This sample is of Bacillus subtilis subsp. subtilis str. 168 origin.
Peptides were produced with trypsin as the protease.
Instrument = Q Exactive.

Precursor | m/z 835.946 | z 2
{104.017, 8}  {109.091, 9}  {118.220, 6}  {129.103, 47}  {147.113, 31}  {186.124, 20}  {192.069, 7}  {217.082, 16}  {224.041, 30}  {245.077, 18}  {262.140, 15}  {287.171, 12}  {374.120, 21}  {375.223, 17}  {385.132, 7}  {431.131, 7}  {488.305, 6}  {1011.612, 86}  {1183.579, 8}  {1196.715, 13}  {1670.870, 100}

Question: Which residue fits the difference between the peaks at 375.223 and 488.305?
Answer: Difference 113.082, in line with leucine or isoleucine (L/I) (residue mass 113.084).

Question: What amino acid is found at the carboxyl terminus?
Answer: Lysine, written K.

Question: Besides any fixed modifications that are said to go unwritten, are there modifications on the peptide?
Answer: None to report.

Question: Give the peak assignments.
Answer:
y1-18	129.10
y1	147.11
GK internal	186.12
a2	217.08
b2	245.08
y2	262.14
TGK internal	287.17
b3	374.12
y3	375.22
y4	488.31
y9	1011.61
b11	1183.58
y11	1196.72

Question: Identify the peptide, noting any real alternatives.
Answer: DEETGKPLVDVILDK [99%]